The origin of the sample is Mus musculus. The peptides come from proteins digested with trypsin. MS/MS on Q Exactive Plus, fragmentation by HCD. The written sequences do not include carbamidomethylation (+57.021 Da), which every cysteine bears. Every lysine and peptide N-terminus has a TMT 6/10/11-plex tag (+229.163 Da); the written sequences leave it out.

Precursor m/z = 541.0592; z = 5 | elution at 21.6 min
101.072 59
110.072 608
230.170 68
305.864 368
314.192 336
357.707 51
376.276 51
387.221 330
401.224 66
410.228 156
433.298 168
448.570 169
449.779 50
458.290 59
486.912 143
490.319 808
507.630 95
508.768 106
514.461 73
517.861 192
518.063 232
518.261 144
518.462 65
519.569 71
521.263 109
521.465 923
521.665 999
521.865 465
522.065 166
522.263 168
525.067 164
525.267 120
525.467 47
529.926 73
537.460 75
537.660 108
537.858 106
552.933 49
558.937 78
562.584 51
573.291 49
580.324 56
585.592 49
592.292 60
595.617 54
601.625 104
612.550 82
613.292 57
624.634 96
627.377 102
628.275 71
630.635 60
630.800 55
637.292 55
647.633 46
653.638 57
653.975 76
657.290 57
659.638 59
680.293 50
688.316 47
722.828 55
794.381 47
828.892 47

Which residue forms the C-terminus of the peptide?
Lysine (K).

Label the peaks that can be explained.
101.072 (Imm-Q) | 110.072 (Imm-H) | 230.170 (whole tag) | 305.864 (b4 3+) | 314.192 (y4 2+) | 357.707 (y5 2+) | 376.276 (y1) | 387.221 (b6 3+) | 401.224 (y6 2+) | 433.298 (y2) | 449.779 (b4-NH3 2+) | 458.290 (b4 2+) | 490.319 (y3) | 508.768 (y8 2+) | 519.569 (b9 3+) | 521.465 (p-H3PO4 5+) | 521.665 (p-H3PO4 5+ isotope) | 521.865 (p-H3PO4 5+ 2nd isotope) | 522.065 (p-H3PO4 5+ 3rd isotope) | 537.460 (p-H2O 5+) | 537.660 (p-NH3 5+) | 537.858 (p-NH3 5+ isotope) | 562.584 (b10 3+) | 573.291 (y9 2+) | 580.324 (b6 2+) | 627.377 (y4) | 630.800 (y10 2+) | 688.316 (y11 2+) | 722.828 (y12-H3PO4 2+) | 794.381 (b10-H3PO4 2+)

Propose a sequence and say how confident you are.
GRKDEDS(+79.97)DDESQSSHGGK (very strong)